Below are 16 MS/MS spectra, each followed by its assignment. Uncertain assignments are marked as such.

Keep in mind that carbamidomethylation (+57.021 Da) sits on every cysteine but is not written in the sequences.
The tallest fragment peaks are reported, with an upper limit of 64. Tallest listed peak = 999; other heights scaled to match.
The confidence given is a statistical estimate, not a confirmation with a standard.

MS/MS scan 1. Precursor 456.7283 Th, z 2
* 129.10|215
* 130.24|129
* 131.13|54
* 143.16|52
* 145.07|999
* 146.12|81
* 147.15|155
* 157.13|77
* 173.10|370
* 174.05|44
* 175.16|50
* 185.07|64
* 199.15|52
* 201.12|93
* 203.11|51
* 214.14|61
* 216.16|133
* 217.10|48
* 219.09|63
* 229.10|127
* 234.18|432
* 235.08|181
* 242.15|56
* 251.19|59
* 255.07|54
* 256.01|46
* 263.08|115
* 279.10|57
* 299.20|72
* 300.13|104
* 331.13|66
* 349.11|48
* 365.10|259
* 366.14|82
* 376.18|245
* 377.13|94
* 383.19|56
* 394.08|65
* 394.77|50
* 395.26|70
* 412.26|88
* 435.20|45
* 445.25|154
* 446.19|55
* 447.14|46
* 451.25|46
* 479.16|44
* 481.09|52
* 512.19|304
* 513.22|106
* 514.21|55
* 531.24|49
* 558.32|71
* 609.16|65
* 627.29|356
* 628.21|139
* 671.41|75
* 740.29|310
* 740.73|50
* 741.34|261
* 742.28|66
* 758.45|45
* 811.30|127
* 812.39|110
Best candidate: no peptide assigned

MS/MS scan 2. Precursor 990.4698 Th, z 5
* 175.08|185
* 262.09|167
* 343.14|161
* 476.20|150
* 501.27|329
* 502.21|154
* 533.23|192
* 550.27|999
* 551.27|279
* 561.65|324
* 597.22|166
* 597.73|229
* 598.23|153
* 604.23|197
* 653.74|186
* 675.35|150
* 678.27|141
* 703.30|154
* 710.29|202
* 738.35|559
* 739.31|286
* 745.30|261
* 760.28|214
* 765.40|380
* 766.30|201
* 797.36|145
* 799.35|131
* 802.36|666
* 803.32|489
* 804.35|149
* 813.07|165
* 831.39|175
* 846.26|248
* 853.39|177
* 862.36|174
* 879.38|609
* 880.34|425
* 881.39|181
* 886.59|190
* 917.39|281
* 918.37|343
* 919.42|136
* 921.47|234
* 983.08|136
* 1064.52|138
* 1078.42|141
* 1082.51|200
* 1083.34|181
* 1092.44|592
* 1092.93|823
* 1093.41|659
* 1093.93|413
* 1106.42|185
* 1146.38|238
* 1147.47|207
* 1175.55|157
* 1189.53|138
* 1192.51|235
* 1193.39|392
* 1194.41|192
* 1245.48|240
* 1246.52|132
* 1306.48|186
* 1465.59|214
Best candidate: no peptide assigned

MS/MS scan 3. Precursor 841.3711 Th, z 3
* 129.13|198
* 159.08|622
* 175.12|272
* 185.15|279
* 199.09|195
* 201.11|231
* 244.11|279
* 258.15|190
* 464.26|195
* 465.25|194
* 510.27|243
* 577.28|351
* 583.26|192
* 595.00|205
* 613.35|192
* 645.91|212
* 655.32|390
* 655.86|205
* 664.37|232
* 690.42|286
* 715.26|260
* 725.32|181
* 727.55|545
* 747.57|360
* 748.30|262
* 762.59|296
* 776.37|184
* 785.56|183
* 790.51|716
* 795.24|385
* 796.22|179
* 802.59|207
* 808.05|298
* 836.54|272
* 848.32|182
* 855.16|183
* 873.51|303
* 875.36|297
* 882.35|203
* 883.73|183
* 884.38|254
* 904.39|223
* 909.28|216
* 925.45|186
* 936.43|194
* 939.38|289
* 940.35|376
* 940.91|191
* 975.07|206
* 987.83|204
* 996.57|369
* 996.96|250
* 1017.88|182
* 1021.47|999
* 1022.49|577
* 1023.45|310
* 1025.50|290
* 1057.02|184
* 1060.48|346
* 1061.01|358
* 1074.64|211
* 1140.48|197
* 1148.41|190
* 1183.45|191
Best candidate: no reliable match

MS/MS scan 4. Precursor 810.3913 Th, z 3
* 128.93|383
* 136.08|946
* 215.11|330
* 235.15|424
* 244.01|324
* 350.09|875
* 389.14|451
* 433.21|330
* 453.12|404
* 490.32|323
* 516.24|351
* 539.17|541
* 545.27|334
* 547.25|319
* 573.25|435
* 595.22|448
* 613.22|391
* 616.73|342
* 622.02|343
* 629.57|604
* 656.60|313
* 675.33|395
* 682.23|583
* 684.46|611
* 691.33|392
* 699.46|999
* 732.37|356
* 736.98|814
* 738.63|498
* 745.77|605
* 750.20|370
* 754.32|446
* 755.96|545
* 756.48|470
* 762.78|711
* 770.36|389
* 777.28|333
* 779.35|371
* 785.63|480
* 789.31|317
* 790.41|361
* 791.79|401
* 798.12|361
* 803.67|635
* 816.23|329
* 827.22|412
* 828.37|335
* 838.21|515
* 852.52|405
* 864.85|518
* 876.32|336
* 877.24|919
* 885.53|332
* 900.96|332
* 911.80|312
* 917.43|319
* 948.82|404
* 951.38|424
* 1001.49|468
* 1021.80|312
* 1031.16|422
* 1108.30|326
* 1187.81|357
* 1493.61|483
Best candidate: none found

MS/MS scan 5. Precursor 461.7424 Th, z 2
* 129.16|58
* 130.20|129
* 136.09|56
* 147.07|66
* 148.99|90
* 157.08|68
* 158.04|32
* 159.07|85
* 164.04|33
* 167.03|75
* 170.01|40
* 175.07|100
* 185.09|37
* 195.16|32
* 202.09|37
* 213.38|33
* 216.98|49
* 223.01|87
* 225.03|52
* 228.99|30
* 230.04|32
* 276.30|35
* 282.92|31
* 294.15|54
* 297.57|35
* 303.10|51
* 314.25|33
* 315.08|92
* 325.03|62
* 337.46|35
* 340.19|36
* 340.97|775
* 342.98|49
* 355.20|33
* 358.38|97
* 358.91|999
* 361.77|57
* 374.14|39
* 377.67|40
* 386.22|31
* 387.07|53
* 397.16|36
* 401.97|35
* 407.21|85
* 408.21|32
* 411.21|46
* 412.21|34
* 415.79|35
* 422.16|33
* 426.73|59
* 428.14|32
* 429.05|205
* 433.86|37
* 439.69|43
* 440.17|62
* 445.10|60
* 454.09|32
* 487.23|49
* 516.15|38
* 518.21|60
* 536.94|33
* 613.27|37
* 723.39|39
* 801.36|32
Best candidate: SNWQIFK
How sure: about even, 45%
Ions assigned: 147.07: y1 | 294.15: y2 | 407.21: y3 | 202.09: b2 | 516.15: b4 | 130.20: y1-NH3 | 185.09: b2-NH3 | 159.07: imm. W | 408.21: y3 iso1

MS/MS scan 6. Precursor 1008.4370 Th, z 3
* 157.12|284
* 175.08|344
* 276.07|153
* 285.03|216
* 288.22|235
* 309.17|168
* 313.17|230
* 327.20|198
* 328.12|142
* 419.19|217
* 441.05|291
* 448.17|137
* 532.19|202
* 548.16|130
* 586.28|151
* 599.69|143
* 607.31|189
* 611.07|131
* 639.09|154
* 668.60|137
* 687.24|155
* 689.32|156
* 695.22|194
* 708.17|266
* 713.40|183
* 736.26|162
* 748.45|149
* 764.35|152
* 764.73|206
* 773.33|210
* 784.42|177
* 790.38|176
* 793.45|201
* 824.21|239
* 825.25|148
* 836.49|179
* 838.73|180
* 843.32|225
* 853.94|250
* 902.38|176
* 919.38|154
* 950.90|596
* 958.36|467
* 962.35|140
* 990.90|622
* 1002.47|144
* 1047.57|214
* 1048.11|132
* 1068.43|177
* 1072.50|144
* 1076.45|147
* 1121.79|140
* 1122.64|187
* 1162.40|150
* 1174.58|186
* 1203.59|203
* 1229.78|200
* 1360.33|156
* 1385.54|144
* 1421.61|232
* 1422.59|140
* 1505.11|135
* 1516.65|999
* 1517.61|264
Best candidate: DGANHNFSWNCGIEGTTDQEEIEMLR
How sure: highly likely, 90%
Monoisotopic mass: 3022.2821 Da
Precursor error: +2.3 ppm
Order not fixed by the main ion series: D1-S8, W9-E14, G15-T17, E21-I22
Ions assigned: 175.08: y1 | 288.22: y2 | 419.19: y3 | 548.16: y4 | 790.38: y6 | 919.38: y7 | 1047.57: y8 | 1162.40: y9 | 1421.61: y12 | 843.32: b8 | 157.12: y1-H2O | 773.33: y6-NH3 | 902.38: y7-NH3 | 1002.47: precursor-H2O(3+) | 1422.59: y12 iso1

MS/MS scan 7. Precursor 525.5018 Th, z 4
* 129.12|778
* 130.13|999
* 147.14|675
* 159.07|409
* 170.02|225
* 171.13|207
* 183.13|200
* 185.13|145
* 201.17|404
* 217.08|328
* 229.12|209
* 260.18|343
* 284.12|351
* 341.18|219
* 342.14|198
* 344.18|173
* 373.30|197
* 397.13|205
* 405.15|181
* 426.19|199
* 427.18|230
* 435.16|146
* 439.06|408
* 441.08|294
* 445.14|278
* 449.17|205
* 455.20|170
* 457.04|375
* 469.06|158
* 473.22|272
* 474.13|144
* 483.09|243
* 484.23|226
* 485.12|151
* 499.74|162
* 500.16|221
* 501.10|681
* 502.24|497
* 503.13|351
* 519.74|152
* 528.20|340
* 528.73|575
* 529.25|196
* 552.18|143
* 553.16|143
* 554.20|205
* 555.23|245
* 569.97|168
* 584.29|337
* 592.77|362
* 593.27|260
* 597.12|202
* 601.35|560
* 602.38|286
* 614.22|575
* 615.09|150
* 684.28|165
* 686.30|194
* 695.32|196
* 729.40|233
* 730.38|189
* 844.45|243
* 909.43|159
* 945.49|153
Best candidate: no peptide assigned

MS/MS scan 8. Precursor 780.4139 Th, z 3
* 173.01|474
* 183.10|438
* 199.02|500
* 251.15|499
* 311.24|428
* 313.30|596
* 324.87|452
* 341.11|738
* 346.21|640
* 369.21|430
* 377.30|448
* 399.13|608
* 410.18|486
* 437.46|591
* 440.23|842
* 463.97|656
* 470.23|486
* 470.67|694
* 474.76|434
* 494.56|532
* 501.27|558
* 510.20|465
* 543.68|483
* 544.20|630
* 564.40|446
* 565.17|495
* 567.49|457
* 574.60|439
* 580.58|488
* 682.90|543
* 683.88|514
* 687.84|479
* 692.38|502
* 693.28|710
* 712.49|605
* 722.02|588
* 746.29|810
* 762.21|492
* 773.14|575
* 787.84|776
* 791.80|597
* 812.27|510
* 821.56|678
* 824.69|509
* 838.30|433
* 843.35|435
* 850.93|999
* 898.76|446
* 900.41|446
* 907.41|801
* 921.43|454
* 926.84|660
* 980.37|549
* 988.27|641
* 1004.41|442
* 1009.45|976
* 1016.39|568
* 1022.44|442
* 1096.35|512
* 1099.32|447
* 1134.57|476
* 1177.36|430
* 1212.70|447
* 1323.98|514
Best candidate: none found

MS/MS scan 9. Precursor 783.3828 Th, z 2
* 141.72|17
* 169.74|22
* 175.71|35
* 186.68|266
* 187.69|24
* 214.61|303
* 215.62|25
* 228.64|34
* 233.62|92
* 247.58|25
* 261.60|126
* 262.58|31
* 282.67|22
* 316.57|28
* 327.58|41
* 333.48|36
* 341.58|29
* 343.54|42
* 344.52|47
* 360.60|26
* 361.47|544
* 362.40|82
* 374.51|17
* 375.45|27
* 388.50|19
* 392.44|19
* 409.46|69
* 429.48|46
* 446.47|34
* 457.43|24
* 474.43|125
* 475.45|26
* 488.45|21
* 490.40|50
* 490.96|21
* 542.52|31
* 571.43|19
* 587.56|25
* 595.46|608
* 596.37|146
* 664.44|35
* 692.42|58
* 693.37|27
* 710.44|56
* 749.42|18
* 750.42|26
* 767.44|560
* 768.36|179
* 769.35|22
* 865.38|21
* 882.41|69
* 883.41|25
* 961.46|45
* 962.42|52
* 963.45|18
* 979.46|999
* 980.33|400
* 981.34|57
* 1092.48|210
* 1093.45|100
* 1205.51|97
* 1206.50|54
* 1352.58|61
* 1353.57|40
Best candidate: none found

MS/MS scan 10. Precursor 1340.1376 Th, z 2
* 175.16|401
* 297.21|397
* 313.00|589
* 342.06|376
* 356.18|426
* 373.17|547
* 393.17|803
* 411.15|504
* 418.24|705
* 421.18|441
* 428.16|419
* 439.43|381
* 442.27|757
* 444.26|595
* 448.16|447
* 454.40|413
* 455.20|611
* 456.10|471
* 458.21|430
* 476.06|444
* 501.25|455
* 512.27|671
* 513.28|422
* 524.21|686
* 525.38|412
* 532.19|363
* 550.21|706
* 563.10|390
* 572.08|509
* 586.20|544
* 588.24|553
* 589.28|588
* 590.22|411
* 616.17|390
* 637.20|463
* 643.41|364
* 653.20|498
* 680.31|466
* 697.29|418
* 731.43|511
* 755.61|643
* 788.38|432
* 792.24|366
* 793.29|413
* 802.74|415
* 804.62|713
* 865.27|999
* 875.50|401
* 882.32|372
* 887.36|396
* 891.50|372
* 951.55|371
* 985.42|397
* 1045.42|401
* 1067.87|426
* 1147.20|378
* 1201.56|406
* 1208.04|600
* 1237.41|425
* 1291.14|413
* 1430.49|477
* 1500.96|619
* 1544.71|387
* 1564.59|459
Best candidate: unassigned

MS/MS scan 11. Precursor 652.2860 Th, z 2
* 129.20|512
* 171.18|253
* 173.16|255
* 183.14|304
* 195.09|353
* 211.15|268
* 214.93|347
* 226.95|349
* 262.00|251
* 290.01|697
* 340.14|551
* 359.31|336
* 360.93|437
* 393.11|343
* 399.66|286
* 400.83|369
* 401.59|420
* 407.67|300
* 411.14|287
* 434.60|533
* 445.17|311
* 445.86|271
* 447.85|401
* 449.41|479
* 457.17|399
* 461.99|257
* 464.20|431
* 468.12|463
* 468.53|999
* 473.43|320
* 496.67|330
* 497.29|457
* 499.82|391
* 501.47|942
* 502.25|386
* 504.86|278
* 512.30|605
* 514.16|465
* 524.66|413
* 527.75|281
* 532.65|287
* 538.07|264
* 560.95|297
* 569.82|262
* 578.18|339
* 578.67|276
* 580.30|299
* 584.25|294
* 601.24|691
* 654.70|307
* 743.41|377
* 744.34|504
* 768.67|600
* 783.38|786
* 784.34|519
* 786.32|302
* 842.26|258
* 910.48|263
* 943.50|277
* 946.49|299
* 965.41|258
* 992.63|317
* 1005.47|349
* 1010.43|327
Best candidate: CEACGTLTYTK
How sure: highly likely, 85%
Monoisotopic mass: 1302.5584 Da
Precursor error: -0.7 ppm
Order not fixed by the main ion series: C1-E2, T6-L7, Y9-K11
Ions assigned: 411.14: y3 | 512.30: y4 | 783.38: y7 | 943.50: y8 | 290.01: b2 | 360.93: b3 | 578.18: b5 | 262.00: a2 | 784.34: y7 iso1

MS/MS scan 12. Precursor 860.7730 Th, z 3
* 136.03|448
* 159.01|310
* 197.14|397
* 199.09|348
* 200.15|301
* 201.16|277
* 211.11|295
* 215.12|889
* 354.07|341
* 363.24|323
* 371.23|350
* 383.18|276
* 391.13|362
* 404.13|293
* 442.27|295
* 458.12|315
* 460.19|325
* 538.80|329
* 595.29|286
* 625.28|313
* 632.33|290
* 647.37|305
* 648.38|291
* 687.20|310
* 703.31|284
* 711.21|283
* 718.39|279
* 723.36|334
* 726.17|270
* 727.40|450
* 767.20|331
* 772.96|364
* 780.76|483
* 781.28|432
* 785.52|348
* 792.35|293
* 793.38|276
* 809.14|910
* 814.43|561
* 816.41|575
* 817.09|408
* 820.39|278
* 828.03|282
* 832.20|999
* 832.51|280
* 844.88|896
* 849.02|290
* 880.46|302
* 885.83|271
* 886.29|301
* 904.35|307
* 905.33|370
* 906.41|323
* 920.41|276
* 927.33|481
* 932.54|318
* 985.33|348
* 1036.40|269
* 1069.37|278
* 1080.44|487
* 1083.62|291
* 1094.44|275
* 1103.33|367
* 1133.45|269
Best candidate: no peptide assigned

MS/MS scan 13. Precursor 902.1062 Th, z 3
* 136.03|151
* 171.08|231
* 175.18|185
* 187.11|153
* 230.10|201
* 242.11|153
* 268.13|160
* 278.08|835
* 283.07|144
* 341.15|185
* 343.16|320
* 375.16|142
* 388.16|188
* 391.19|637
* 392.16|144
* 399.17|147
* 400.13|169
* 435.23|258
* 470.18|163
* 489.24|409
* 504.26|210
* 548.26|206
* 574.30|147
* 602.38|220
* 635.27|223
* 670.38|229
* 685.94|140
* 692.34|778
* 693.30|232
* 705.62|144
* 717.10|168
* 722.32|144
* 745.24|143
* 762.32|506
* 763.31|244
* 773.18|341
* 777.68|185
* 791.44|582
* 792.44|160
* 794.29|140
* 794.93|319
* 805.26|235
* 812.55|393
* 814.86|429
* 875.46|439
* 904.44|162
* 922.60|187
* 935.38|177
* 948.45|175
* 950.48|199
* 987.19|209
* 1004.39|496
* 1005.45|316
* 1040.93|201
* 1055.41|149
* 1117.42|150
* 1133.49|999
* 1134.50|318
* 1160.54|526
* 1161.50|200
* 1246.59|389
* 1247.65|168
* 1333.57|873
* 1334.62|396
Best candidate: no confident match

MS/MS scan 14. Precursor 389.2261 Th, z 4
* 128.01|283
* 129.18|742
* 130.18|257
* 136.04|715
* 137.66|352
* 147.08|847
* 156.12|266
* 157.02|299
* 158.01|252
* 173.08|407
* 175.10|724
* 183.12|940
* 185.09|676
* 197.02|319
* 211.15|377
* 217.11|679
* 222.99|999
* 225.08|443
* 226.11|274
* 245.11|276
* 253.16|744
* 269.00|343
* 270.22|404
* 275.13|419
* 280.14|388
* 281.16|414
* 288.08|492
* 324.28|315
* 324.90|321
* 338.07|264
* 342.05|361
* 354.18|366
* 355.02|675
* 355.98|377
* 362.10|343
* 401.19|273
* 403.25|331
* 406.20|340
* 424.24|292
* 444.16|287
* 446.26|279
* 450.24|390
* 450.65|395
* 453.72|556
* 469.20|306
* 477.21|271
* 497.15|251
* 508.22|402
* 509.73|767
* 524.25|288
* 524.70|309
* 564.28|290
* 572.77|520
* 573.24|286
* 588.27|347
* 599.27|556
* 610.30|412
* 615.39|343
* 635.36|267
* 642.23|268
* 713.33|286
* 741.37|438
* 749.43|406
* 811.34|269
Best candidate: GMVLAKSGSITPHKK
How sure: highly likely, 85%
Monoisotopic mass: 1552.8759 Da
Precursor error: -0.4 ppm
Order not fixed by the main ion series: M2-V3, A5-G8, S9-I10, T11-H13
Ions assigned: 147.08: y1 | 275.13: y2 | 610.30: y5 | 406.20: y7(2+) | 749.43: y14(2+) | 288.08: b3 | 401.19: b4

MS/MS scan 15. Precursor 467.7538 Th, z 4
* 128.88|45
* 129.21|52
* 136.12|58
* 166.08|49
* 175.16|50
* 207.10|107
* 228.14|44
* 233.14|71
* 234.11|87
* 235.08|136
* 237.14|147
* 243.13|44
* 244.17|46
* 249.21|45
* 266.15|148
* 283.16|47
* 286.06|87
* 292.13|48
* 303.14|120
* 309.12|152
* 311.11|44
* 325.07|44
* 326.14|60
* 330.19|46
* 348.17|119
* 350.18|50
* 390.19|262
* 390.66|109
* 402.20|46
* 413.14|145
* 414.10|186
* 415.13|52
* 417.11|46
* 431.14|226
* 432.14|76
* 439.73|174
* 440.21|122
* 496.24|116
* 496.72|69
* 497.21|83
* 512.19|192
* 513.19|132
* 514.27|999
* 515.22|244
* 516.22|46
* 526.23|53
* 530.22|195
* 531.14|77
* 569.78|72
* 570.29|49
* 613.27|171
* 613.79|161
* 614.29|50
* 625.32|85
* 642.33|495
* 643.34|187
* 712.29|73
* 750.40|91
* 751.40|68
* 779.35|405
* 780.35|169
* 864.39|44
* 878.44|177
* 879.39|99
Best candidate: none found

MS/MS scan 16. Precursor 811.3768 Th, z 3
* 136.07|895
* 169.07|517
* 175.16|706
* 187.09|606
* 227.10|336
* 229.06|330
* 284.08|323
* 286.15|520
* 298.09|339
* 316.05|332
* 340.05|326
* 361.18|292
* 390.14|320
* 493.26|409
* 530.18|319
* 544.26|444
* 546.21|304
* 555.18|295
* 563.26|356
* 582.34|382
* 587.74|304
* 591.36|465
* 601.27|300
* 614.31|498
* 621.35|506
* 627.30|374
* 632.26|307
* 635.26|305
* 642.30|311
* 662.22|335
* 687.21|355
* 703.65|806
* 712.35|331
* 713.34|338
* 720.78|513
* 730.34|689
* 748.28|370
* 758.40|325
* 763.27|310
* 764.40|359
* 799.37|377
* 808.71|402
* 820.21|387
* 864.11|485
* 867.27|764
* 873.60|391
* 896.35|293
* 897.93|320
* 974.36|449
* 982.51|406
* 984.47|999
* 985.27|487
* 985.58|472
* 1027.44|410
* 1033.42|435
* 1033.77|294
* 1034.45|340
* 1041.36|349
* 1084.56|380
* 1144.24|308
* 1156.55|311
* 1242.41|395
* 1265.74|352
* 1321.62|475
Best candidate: unassigned

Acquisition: Sample species: Trichodesmium erythraeum IMS101. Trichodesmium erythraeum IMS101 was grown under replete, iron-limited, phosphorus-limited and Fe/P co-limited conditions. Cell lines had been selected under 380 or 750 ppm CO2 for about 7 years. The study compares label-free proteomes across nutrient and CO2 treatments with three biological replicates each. Sample details: strain: IMS101. The sample was digested using trypsin. Acquisition was done on Orbitrap Fusion. Expect fragment mass errors of up to 0.5 m/z.